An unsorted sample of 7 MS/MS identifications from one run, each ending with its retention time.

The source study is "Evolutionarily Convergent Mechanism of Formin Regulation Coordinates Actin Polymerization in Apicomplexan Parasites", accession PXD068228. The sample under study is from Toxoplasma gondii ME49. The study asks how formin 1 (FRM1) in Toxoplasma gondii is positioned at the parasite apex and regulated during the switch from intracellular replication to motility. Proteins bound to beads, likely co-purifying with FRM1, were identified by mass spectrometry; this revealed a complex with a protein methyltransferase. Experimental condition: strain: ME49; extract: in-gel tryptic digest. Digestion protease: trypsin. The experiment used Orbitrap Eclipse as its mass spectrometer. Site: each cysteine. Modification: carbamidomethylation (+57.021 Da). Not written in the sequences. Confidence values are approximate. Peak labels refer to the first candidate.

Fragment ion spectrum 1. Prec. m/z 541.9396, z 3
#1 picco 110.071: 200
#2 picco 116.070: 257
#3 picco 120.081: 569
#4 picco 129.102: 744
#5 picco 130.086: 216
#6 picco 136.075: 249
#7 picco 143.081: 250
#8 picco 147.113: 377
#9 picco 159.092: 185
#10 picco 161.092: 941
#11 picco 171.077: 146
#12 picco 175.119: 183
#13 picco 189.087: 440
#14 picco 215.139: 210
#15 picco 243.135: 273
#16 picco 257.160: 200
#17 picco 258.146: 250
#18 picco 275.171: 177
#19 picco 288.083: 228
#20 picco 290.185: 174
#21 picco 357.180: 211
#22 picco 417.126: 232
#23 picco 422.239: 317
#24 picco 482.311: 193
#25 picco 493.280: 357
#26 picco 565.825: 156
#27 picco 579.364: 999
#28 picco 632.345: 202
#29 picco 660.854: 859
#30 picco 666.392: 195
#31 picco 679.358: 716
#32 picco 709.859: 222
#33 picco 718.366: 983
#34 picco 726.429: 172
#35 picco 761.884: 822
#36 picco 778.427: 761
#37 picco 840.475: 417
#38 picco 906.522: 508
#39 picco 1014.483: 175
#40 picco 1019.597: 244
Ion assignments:
147.113 y1
275.171 y2
422.239 y3
493.280 y4
679.358 y5
778.427 y6
906.522 y7
1019.597 y8
632.345 y10(2+)
660.854 y11(2+)
718.366 y12(2+)
761.884 y13(2+)
189.087 b2
129.102 y1-H2O
130.086 y1-NH3
257.160 y2-H2O
258.146 y2-NH3
565.825 y9-H2O(2+)
709.859 y12-NH3(2+)
171.077 b2-H2O
161.092 a2
215.139 int. EL-CO
243.135 int. EL
288.083 int. DGD
417.126 int. DGDE
120.081 Imm-F
159.092 Imm-W
Best candidate: TSDGDELKVWAFQK
Est. probability: 0.99
Eluted at 67.3 min

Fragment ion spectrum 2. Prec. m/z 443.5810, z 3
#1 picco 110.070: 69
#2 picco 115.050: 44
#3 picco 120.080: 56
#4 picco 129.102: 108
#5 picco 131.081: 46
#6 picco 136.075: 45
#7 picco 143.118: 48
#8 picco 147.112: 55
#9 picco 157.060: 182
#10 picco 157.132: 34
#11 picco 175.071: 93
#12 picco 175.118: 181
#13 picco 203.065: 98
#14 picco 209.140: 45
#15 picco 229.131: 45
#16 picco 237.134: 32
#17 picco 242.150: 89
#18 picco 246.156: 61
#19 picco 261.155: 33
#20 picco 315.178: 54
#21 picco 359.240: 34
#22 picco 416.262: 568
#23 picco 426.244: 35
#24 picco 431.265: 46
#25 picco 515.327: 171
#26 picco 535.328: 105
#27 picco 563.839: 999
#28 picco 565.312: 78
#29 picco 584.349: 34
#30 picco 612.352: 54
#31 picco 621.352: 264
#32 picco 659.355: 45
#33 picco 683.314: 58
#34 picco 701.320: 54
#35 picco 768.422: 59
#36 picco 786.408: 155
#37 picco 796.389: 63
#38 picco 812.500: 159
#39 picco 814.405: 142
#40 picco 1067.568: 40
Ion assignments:
175.118 y1
246.156 y2
359.240 y3
416.262 y4
515.327 y5
812.500 y8
535.328 y10(2+)
563.839 y11(2+)
621.352 y12(2+)
203.065 b2
701.320 b7
814.405 b8
229.131 y2-NH3
612.352 y12-H2O(2+)
683.314 b7-H2O
796.389 b8-H2O
175.071 a2
786.408 a8
242.150 int. GIA
315.178 int. GTR
Best candidate: SDGTRPSLVGIAR
Est. probability: 0.99
Eluted at 35.5 min

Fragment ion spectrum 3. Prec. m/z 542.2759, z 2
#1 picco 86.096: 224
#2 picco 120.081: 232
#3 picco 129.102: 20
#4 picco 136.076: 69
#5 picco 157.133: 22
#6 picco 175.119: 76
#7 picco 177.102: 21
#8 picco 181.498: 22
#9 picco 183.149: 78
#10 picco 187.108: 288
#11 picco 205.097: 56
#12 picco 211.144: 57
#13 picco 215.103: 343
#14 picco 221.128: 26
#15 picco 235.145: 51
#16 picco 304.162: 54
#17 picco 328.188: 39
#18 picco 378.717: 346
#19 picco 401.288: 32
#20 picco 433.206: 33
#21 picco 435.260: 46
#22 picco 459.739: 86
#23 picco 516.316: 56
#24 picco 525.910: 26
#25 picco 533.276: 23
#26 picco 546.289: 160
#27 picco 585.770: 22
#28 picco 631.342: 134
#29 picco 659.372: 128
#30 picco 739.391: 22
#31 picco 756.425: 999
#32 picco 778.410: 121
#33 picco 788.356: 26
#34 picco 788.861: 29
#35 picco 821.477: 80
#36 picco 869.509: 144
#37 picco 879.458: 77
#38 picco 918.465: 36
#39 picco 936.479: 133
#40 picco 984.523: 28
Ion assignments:
175.119 y1
401.288 y3
516.316 y4
631.342 y5
778.410 y6
879.458 y7
936.479 y8
205.097 b2
918.465 y8-H2O
459.739 y8-H2O(2+)
177.102 a2
533.276 p-H2O(2+)
86.096 Imm-L/I
120.081 Imm-F
Best candidate: FGTFDDLIR
Est. probability: 0.99
Eluted at 79.7 min

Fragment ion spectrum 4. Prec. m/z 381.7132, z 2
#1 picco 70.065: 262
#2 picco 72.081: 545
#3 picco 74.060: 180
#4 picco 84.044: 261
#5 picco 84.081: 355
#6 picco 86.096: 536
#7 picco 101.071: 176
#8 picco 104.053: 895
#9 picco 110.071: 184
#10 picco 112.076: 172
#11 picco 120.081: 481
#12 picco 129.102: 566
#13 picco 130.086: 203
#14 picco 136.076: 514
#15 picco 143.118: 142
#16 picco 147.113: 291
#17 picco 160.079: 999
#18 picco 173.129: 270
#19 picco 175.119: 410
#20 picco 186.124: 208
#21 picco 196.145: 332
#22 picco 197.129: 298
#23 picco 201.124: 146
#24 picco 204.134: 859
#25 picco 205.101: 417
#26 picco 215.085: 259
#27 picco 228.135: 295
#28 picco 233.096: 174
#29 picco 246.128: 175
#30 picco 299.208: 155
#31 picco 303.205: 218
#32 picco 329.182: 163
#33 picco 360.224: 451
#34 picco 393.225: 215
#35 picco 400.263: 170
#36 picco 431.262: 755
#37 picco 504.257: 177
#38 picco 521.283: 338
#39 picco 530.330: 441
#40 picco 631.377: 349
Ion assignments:
147.113 y1
204.134 y2
303.205 y3
360.224 y4
431.262 y5
530.330 y6
631.377 y7
233.096 b2
129.102 y1-H2O
130.086 y1-NH3
186.124 y2-H2O
215.085 b2-H2O
205.101 a2
173.129 int. TV-CO
201.124 int. TV
228.135 int. VAG
329.182 int. TVAG
72.081 Imm-V
74.060 Imm-T
84.081 Imm-K-NH3
104.053 Imm-M
Best candidate: MTVAGVGK
Est. probability: 0.99
Eluted at 19.4 min

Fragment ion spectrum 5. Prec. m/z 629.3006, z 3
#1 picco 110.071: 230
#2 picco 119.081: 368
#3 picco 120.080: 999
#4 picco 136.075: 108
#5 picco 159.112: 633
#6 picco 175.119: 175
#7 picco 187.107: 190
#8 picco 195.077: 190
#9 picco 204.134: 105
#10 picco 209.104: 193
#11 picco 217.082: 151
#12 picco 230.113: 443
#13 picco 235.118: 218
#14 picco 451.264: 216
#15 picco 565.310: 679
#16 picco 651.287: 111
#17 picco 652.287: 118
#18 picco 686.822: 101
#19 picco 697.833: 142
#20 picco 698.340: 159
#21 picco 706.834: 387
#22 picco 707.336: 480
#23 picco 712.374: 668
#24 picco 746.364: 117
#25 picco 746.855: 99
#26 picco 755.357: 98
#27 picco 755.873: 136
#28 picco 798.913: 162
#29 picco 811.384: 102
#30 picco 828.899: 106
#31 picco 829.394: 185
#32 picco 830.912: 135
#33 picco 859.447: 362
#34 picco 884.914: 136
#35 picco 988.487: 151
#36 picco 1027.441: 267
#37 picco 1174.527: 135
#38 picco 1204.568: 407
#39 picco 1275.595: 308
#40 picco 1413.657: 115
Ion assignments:
175.119 y1
451.264 y3
565.310 y4
712.374 y5
859.447 y6
988.487 y7
1204.568 y9
1275.595 y10
706.834 y11(2+)
755.357 y12(2+)
828.899 y13(2+)
230.113 b2
1027.441 b9
1174.527 b10
697.833 y11-H2O(2+)
746.364 y12-H2O(2+)
746.855 y12-NH3(2+)
652.287 b11-H2O(2+)
209.104 int. HA
217.082 int. SE
235.118 int. PH
110.071 Imm-H
120.080 Imm-F
136.075 Imm-Y
698.340 y11-H2O(2+)+i
707.336 y11(2+)+i
829.394 y13(2+)+i
Best candidate: TQFPHASEEFFNYLR
Est. probability: 0.99
Eluted at 82.5 min

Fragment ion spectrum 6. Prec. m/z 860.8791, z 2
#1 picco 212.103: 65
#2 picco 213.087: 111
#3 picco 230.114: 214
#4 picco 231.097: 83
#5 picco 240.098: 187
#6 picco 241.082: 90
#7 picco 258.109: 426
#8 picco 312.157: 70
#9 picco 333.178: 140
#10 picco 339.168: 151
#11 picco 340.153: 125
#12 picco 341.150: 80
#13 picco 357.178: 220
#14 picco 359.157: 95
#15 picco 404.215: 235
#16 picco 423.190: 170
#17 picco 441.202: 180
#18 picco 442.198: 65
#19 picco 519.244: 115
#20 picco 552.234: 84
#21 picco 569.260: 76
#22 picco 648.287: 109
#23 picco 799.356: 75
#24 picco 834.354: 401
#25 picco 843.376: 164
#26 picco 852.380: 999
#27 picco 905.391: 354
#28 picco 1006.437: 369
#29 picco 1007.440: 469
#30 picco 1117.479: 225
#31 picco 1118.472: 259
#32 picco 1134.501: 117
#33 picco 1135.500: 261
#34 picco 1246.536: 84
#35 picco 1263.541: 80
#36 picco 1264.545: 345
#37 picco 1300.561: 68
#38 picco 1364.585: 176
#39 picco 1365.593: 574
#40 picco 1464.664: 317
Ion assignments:
333.178 y3
404.215 y4
519.244 y5
648.287 y6
834.354 y8
905.391 y9
1006.437 y10
1134.501 y11
1263.541 y12
1364.585 y13
258.109 b2
357.178 b3
1117.479 y11-NH3
240.098 b2-H2O
241.082 b2-NH3
339.168 b3-H2O
340.153 b3-NH3
441.202 b4-NH3
569.260 b5-H2O
799.356 b7-NH3
230.114 a2
213.087 int. TE-H2O
231.097 int. TE
341.150 int. TEQ-H2O
359.157 int. TEQ
Best candidate: QEVTEQTAGEEDAGEK
Est. probability: 0.99
Eluted at 17.1 min

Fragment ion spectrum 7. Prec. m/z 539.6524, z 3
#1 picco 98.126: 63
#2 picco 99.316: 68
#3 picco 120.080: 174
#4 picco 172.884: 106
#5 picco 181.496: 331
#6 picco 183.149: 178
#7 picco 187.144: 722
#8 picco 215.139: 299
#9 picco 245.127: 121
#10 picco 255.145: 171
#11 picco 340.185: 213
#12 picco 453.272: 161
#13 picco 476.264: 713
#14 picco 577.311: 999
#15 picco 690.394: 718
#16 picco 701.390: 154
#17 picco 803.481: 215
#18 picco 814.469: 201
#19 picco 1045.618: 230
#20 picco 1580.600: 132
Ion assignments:
476.264 y4
577.311 y5
690.394 y6
803.481 y7
1045.618 y9
215.139 b2
701.390 b6
814.469 b7
255.145 y2-NH3
187.144 a2
245.127 int. FP
340.185 int. PLE
453.272 int. PLEL
120.080 Imm-F
Best candidate: TIFPLELLLTGFPR
Est. probability: 0.99
Eluted at 111.8 min